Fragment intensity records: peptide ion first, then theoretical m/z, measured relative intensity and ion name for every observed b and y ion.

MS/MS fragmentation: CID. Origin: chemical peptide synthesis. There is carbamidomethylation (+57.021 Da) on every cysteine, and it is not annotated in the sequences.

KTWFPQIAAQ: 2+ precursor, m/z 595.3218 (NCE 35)
218.114, 14 <y(2)>
289.151, 18 <y(3)>
330.679, 4 <b(5)++>
394.708, 10 <b(6)++>
402.235, 10 <y(4)>
416.229, 10 <b(3)>
451.250, 4 <b(7)++>
486.769, 8 <b(8)++>
522.287, 24 <b(9)++>
530.293, 8 <y(5)>
563.298, 100 <b(4)>
627.346, 76 <y(6)>
660.350, 6 <b(5)>
774.414, 16 <y(7)>
788.409, 10 <b(6)>
901.493, 40 <b(7)>
960.494, 4 <y(8)>
972.530, 32 <b(8)>
1043.567, 64 <b(9)>
1061.542, 12 <y(9)>

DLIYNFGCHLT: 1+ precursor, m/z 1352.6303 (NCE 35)
530.239, 2 <y(4)>
587.261, 7 <y(5)>
734.329, 8 <y(6)>
766.377, 4 <b(6)>
823.398, 1 <b(7)>
848.372, 9 <y(7)>
983.429, 3 <b(8)>
1011.435, 18 <y(8)>
1120.488, 56 <b(9)>
1124.519, 7 <y(9)>
1233.572, 100 <b(10)>
1237.603, 14 <y(10)>

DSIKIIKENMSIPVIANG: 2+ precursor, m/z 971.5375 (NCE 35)
316.150, 1 <b(3)>
374.203, 3 <y(4)>
444.245, 3 <b(4)>
557.329, 10 <b(5)>
570.325, 53 <y(6)>
586.821, 1 <b(10)++>
630.337, 1 <b(11)++>
636.834, 2 <y(12)++>
670.413, 17 <b(6)>
683.409, 8 <y(7)>
686.879, 3 <b(12)++>
693.376, 2 <y(13)++>
735.405, 3 <b(13)++>
749.919, 2 <y(14)++>
770.441, 8 <y(8)>
784.939, 8 <b(14)++>
798.508, 7 <b(7)>
813.966, 6 <y(15)++>
841.482, 18 <b(15)++>
870.508, 8 <y(16)++>
877.000, 13 <b(16)++>
901.481, 5 <y(9)>
914.024, 43 <y(17)++>
927.551, 7 <b(8)>
934.021, 35 <b(17)++>
1015.524, 2 <y(10)>
1041.594, 6 <b(9)>
1144.567, 3 <y(11)>
1172.634, 11 <b(10)>
1259.666, 6 <b(11)>
1272.662, 9 <y(12)>
1372.750, 100 <b(12)>
1385.746, 6 <y(13)>
1469.803, 1 <b(13)>
1498.830, 3 <y(14)>
1568.872, 6 <b(14)>
1681.956, 2 <b(15)>

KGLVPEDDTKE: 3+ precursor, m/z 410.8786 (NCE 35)
148.060, 12 <y(1)>
199.642, 6 <b(4)++>
246.619, 3 <y(4)++>
248.168, 12 <b(5)++>
276.155, 2 <y(2)>
299.208, 4 <b(3)>
304.132, 19 <y(5)++>
312.689, 31 <b(6)++>
370.203, 12 <b(7)++>
377.203, 15 <y(3)>
398.276, 100 <b(4)>
417.180, 36 <y(7)++>
427.716, 4 <b(8)++>
466.714, 4 <y(8)++>
478.240, 3 <b(9)++>
492.230, 23 <y(4)>
495.329, 6 <b(5)>
542.288, 12 <b(10)++>
551.767, 2 <y(10)++>
607.257, 44 <y(5)>
624.372, 14 <b(6)>
736.300, 5 <y(6)>
739.398, 2 <b(7)>
955.473, 2 <b(9)>

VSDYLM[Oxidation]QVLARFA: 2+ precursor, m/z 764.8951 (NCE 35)
237.123, 4 <y(2)>
393.224, 31 <y(3)>
464.262, 34 <y(4)>
465.198, 7 <b(4)>
532.800, 3 <y(9)++>
577.346, 25 <y(5)>
578.282, 10 <b(5)>
614.331, 7 <y(10)++>
646.837, 100 <b(11)++>
671.845, 4 <y(11)++>
676.414, 15 <y(6)>
715.361, 6 <y(12)++>
720.371, 42 <b(12)++>
725.317, 6 <b(6)>
804.473, 6 <y(7)>
853.376, 5 <b(7)>
951.508, 11 <y(8)>
952.444, 21 <b(8)>
1064.592, 4 <y(9)>
1065.529, 27 <b(9)>
1136.566, 25 <b(10)>
1227.655, 1 <y(10)>
1292.667, 15 <b(11)>

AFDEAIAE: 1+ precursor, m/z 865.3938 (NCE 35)
334.140, 4 <b(3)>
403.219, 2 <y(4)>
463.182, 3 <b(4)>
532.261, 3 <y(5)>
534.219, 21 <b(5)>
647.304, 100 <b(6)>
718.341, 91 <b(7)>
794.357, 3 <y(7)>

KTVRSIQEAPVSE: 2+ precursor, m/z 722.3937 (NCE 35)
235.092, 4 <y(2)>
329.218, 5 <b(3)>
407.251, 2 <b(7)++>
431.214, 39 <y(4)>
471.772, 2 <b(8)++>
485.319, 2 <b(4)>
502.251, 13 <y(5)>
507.291, 13 <b(9)++>
555.817, 11 <b(10)++>
558.288, 4 <y(10)++>
572.352, 6 <b(5)>
605.351, 69 <b(11)++>
607.822, 7 <y(11)++>
631.293, 14 <y(6)>
648.867, 83 <b(12)++>
658.346, 22 <y(12)++>
685.436, 15 <b(6)>
759.352, 8 <y(7)>
813.494, 15 <b(7)>
872.436, 3 <y(8)>
942.537, 22 <b(8)>
959.468, 3 <y(9)>
1013.574, 100 <b(9)>
1110.627, 2 <b(10)>
1115.569, 2 <y(10)>
1209.695, 4 <b(11)>
1214.638, 3 <y(11)>
1296.727, 1 <b(12)>
1315.685, 4 <y(12)>

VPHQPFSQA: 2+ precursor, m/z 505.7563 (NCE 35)
218.114, 8 <y(2)>
305.146, 12 <y(3)>
334.187, 8 <b(3)>
353.687, 3 <b(6)++>
397.203, 2 <b(7)++>
407.696, 1 <y(7)++>
452.214, 59 <y(4)>
456.222, 7 <y(8)++>
461.233, 100 <b(8)++>
462.246, 30 <b(4)>
549.267, 31 <y(5)>
559.299, 3 <b(5)>
677.325, 8 <y(6)>
706.367, 39 <b(6)>
793.399, 28 <b(7)>
814.384, 1 <y(7)>
911.437, 2 <y(8)>
921.458, 4 <b(8)>

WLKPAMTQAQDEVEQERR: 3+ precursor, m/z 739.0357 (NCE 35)
300.171, 2 <b(2)>
473.241, 1 <y(7)++>
596.355, 3 <b(5)>
717.364, 2 <y(5)>
727.396, 1 <b(6)>
810.376, 2 <y(13)++>
845.894, 3 <y(14)++>
894.421, 100 <y(15)++>
945.475, 2 <y(7)>
958.468, 18 <y(16)++>
1015.010, 3 <y(17)++>
1020.994, 1 <b(17)++>

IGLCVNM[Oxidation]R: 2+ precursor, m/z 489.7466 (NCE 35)
171.113, 6 <b(2)>
175.119, 3 <y(1)>
284.197, 12 <b(3)>
322.154, 6 <y(2)>
348.152, 18 <y(5)++>
404.694, 88 <y(6)++>
433.205, 26 <y(7)++>
436.197, 53 <y(3)>
444.228, 16 <b(4)>
535.266, 54 <y(4)>
543.296, 14 <b(5)>
657.339, 2 <b(6)>
695.296, 100 <y(5)>
804.374, 2 <b(7)>
808.380, 12 <y(6)>
865.402, 33 <y(7)>